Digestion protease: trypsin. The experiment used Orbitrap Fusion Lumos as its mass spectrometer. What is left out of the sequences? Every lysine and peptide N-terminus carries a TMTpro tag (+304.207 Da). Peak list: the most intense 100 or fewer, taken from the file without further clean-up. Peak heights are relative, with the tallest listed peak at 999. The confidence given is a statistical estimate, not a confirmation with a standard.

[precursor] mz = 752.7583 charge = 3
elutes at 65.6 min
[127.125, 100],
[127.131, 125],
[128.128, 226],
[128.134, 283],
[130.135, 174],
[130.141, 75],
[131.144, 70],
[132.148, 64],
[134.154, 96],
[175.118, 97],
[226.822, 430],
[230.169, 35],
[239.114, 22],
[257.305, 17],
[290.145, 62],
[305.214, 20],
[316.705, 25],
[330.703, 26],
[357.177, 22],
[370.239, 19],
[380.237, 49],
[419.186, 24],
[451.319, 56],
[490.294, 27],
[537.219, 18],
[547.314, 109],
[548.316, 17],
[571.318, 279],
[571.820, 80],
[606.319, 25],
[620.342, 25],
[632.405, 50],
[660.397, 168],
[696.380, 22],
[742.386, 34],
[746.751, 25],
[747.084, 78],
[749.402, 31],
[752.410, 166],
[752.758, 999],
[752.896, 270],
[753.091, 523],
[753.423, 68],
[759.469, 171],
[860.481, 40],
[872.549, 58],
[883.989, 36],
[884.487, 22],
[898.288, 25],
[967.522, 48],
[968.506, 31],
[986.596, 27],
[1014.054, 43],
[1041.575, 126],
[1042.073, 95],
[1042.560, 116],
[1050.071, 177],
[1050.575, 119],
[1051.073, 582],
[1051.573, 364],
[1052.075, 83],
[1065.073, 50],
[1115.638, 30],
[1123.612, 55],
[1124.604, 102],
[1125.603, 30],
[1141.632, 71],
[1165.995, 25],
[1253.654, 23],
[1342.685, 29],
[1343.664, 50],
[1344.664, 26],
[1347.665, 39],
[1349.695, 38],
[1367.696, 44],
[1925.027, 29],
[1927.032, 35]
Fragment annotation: y_1 +R 175.12 | y_2 +D 290.15 | y_3 +Q[+0.9840] 419.19 | y_10 1141.63 | y_10^2+ 571.32 | y_13^2+ +LNE 749.40 | y_16^2+ +GIV 883.99 | b_2 +GQ 490.29 | b_3 +G 547.31 | b_4 +I 660.40 | b_5 +V 759.47 | b_6 +L 872.55 | b_7 +N 986.60 | b_8 +E 1115.64 | b_17^2+ 1041.58 | y_6-17 742.39 | y_10-18 1123.61 | y_10-17 1124.60 | y_11-17 1253.65 | y_12-17 1367.70 | a_4 632.41 | p-18^3+ 746.75 | p-17^3+ 747.08 | p^3+ 752.76 | int LNE 357.18 | whole tag 305.21 | reporter 127.13 | reporter 127.13 | reporter 128.13 | reporter 128.13 | reporter 130.14 | reporter 130.14 | reporter 131.14 | reporter 132.15 | reporter 134.15 | b_3 isotope 548.32 | y_10^2+ isotope 571.82 | p^3+ isotope 753.09 | p^3+ 2nd isotope 753.42 | y_16^2+ isotope 884.49 | b_17^2+ isotope 1042.07 | y_10-17 isotope 1125.60
First choice: GQGIVLNEPSVVAIRQ[+0.9840]DR - confident, 98%
PTMs: deamidation on Q16
Elemental formula: C91[13C]7H167N27[15N]2O31
Theoretical neutral mass: 2255.2558 Da
Observed mass: 2255.253 Da